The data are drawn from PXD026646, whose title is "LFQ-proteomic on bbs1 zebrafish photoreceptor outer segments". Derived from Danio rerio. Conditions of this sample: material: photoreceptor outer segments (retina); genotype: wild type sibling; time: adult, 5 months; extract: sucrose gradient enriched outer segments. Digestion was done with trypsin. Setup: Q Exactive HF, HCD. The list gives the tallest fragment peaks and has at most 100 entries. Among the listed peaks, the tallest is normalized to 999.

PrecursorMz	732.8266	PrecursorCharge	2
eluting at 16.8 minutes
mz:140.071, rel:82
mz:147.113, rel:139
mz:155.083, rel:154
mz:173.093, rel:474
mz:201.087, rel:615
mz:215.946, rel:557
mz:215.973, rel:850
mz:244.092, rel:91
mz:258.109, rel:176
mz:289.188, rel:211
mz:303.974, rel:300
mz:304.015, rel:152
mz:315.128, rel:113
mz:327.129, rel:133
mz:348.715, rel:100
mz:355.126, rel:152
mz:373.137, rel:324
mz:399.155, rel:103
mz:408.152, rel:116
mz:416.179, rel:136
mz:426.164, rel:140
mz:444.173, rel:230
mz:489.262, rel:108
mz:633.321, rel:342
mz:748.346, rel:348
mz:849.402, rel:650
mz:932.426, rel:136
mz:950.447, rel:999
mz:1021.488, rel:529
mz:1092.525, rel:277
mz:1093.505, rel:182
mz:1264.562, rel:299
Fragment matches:
950.45 → y10+
849.40 → y9+
201.09 → b2+
1021.49 → y11+
173.09 → a2+
748.35 → y8+
633.32 → y7+
373.14 → b4+
1264.56 → y14+
1092.53 → y12+
444.17 → b5+
289.19 → y3+
258.11 → b3+
355.13 → b4-H2O+
426.16 → b5-H2O+
147.11 → y1+
932.43 → y10-H2O+
416.18 → a5+
489.26 → y5+
244.09 → internal GDA
Putative peptide: AEGDAATTN(+0.98)GSAEAAK
Probability correct: 0.99
Lower-ranked matches: none close
Calculated monoisotopic mass: 1463.6376 Da
Explained intensity: 69%
Cleavages seen: 11 of 15
Protein: MARCKS-related protein 1-B (marcksl1b, Q6NWH2)